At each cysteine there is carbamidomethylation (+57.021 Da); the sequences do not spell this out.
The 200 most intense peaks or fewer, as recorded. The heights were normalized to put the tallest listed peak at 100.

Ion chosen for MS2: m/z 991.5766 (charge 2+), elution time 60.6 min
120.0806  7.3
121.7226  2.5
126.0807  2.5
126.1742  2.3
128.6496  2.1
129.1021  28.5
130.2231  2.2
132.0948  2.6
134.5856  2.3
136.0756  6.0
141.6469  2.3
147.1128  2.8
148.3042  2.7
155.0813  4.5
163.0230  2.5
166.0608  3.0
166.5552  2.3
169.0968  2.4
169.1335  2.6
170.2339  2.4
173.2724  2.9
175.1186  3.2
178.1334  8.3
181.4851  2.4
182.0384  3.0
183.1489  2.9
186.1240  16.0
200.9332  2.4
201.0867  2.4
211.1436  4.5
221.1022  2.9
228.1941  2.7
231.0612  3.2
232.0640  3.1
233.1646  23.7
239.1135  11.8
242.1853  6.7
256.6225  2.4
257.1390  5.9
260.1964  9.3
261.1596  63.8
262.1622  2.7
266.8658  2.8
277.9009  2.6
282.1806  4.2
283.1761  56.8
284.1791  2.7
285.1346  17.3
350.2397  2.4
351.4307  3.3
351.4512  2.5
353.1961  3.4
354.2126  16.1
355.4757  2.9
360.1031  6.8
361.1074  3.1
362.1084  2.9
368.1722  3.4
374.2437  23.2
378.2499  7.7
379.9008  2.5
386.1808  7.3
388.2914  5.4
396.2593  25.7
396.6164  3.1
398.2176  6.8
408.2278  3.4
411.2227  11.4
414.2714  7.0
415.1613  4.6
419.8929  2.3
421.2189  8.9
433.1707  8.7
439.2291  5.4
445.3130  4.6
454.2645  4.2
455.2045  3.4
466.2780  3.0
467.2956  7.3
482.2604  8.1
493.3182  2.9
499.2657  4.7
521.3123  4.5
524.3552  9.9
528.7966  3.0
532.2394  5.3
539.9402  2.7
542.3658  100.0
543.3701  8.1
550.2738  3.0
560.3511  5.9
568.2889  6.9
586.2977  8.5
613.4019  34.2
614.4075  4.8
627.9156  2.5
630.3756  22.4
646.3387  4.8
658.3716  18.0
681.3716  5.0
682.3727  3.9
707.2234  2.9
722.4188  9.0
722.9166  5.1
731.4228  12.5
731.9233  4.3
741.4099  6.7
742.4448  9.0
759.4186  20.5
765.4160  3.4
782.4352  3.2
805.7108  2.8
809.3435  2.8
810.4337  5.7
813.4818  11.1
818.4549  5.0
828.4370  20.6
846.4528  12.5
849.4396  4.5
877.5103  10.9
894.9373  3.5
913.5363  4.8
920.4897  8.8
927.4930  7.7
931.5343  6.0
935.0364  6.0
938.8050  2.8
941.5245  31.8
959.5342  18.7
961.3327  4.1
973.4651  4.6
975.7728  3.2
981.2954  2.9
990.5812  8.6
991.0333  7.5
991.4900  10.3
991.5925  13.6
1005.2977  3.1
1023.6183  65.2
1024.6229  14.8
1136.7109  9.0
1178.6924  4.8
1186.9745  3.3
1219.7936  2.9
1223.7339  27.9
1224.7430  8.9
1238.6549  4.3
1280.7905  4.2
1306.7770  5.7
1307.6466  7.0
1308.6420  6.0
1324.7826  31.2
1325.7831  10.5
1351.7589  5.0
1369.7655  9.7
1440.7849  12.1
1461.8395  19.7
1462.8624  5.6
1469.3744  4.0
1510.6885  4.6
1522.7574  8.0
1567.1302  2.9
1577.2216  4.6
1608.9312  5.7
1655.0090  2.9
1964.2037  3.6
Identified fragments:
147.1128	y1 +K
260.1964	y2 +L
388.2914	y3 +K
445.3130	y4 +G
542.3658	y5 +P
613.4019	y6 +A
742.4448	y7 +E
813.4818	y8 +A
1023.6183	y10 +PI
1136.7109	y11 +L
1223.7339	y12 +S
1324.7826	y13 +T
1461.8395	y14 +H
731.4228	y14++
935.0364	y17++ +FLF
261.1596	b2 +LF
374.2437	b3 +L
521.3123	b4 +F
658.3716	b5 +H
759.4186	b6 +T
846.4528	b7 +S
959.5342	b8 +L
528.7966	b9++ +P
1440.7849	b13
129.1021	y1-H2O
242.1853	y2-H2O
1306.7770	y13-H2O
722.4188	y14-H2O++
741.4099	b6-H2O
828.4370	b7-H2O
941.5245	b8-H2O
233.1646	a2
493.3182	a4
630.3756	a5
818.4549	a7
931.5343	a8
155.0813	int(PG)
169.0968	int(AP)
183.1489	int(LP-CO)
186.1240	int(GK)
201.0867	int(AE)
211.1436	int(LP)
221.1022	int(HT-H2O)
239.1135	int(HT)
257.1390	int(FH-CO)
282.1806	int(PIA)
283.1761	int(PGK)
285.1346	int(FH)
354.2126	int(APGK)
368.1722	int(FHT-H2O)
386.1808	int(FHT)
396.2593	int(PGKL)
398.2176	int(LFH)
408.2278	int(FLF)
411.2227	int(PIAE)
439.2291	int(HTSL)
482.2604	int(PIAEA)
499.2657	int(LFHT)
120.0806	immonium F
262.1622	b2 13C
284.1791	int(PGK) 13C
543.3701	y5 13C
614.4075	y6 13C
722.9166	y14-H2O++ 13C
731.9233	y14++ 13C
1024.6229	y10 13C
1224.7430	y12 13C
1325.7831	y13 13C
Putative peptide: LFLFHTSLPIAEAPGKLK, 99%
Modified residues: none | Formula: C96H152N22O23 | Mass error: -0.7 ppm | Share of listed intensity explained: 69% | Backbone bonds with an ion: 17 of 17 | Source protein: Protein transport protein Sec24C (SEC24C, P53992) | Protein positions: 639-656 | Precursor neutral mass: 1981.139 Da | Residues the ladder does not order: none

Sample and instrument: Taxonomy: Homo sapiens. Sample conditions: clinical group: histologically normal; time: fetal; material: ovary; extract: basic reversed-phase peptide fractionation; method: basic reversed-phase fractionation, LTQ Orbitrap Elite; fraction: 04. Protease: trypsin. Fragmentation | HCD.